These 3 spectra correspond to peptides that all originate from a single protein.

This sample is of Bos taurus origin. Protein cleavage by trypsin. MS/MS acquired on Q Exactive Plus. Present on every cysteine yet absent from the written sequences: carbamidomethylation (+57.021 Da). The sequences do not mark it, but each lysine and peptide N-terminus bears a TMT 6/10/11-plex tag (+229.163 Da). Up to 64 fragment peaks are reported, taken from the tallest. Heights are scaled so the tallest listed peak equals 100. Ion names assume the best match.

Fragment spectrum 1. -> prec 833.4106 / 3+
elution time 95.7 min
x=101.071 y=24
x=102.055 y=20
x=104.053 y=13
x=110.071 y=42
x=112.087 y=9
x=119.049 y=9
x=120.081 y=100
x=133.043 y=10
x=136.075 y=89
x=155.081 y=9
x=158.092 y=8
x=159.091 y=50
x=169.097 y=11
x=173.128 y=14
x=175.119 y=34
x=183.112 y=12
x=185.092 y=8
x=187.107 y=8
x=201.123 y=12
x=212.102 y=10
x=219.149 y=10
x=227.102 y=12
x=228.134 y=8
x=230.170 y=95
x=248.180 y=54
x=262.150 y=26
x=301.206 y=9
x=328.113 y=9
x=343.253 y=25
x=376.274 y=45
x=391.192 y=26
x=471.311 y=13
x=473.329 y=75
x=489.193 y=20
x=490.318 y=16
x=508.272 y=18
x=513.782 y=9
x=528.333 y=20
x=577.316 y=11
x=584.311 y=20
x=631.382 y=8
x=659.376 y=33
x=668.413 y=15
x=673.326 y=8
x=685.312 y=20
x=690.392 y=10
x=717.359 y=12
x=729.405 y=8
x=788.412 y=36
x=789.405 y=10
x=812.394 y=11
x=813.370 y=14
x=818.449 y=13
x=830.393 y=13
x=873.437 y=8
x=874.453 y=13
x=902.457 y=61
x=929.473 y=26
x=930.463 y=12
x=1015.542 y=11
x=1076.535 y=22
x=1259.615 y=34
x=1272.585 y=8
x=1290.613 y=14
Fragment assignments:
| m/z | ion |
|---|---|
| 175.119 | y1 +R |
| 262.150 | y2 +S |
| 391.192 | y3 +E |
| 343.253 | b1 +L |
| 471.311 | b2 +Q |
| 528.333 | b3 +G |
| 659.376 | b4 +M |
| 788.412 | b5 +E |
| 902.457 | b6 +N |
| 1015.542 | b7 +L |
| 1259.615 | b9 +ED |
| 158.092 | y1-NH3 |
| 489.193 | y4-NH3 |
| 830.393 | y7-CH4SO |
| 1076.535 | y9-CH4SO |
| 631.382 | a4 |
| 101.071 | imm(Q) |
| 102.055 | imm(E) |
| 104.053 | imm(M) |
| 112.087 | imm(R-NH3) |
| 120.081 | imm(F) |
| 230.170 | whole tag |
Ranking:
1) LQGMENLEDVFVQM(ox)LDESR, probability 99%

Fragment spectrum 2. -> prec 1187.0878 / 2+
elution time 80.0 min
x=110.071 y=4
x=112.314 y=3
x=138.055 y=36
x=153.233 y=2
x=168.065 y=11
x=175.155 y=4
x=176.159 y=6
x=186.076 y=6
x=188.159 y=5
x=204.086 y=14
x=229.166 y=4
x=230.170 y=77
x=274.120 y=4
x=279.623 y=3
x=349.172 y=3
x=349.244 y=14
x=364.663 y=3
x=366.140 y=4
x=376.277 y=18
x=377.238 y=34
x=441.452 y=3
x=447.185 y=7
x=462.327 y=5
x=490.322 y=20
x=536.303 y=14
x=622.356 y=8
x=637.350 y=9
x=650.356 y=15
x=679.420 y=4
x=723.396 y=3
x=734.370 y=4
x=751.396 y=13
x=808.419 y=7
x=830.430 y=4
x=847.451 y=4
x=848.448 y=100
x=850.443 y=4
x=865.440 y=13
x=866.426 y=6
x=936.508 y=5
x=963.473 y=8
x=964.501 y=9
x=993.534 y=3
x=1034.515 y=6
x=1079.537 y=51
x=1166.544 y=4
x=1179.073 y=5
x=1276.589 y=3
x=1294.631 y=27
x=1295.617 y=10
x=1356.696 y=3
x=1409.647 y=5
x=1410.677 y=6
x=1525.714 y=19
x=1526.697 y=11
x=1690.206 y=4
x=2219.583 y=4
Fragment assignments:
| m/z | ion |
|---|---|
| 376.277 | y1 +K |
| 536.303 | y2 +C |
| 637.350 | y3 +T |
| 848.448 | y5 +PN |
| 963.473 | y6 +D |
| 1034.515 | y7 +A |
| 1294.631 | y9 +PY |
| 1409.647 | y10 +D |
| 377.238 | b1 +F |
| 490.322 | b2 +L |
| 650.356 | b3 +C |
| 751.396 | b4 +T |
| 808.419 | b5 +G |
| 865.440 | b6 +G |
| 964.501 | b7 +V |
| 1079.537 | b8 +D |
| 1410.677 | b11 +PYA |
| 1525.714 | b12 +D |
| 734.370 | y4-NH3 |
| 830.430 | y5-H2O |
| 349.244 | a1 |
| 462.327 | a2 |
| 622.356 | a3 |
| 936.508 | a7 |
| 274.120 | internal-LC |
| 447.185 | internal-DPYA |
| 230.170 | whole tag |
Ranking:
1) FLCTGGVDPYADPNTCK, probability 99%

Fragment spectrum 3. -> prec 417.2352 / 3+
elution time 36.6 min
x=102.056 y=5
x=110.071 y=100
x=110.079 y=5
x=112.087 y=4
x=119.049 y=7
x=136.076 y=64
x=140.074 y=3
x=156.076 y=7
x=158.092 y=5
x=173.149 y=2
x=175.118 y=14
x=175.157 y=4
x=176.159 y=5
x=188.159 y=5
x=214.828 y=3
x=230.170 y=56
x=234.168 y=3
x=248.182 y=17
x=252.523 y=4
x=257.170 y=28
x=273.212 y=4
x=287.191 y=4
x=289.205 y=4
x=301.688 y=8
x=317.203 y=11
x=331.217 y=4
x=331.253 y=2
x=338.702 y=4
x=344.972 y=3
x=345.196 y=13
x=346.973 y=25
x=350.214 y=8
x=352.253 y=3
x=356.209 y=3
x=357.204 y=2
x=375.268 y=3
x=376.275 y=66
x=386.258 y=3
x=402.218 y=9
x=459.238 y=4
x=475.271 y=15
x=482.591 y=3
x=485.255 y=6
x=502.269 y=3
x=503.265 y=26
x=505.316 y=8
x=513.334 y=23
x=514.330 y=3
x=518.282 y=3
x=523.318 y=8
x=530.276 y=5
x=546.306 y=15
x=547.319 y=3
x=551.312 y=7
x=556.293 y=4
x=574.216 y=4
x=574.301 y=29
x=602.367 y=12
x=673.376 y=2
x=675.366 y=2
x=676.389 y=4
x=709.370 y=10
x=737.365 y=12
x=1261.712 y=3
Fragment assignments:
| m/z | ion |
|---|---|
| 376.275 | y1 +K |
| 513.334 | y2 +H |
| 257.170 | y2(2+) |
| 676.389 | y3 +Y |
| 338.702 | y3(2+) |
| 345.196 | b1 +D |
| 402.218 | b2 +G |
| 503.265 | b3 +T |
| 574.301 | b4 +A |
| 737.365 | b5 +Y |
| 485.255 | b3-H2O |
| 556.293 | b4-H2O |
| 317.203 | a1 |
| 475.271 | a3 |
| 546.306 | a4 |
| 709.370 | a5 |
| 110.071 | imm(H) |
| 136.076 | imm(Y) |
| 230.170 | whole tag |
Ranking:
1) DGTAYHK, probability 99%

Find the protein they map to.
Complement factor B (CFB, P81187).

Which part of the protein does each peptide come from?
LQGMENLEDVFVQMLDESR (455-473), DGTAYHK (486-492), FLCTGGVDPYADPNTCK (680-696).

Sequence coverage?
Residues covered: 43; residues in the protein: 761; coverage: 6%.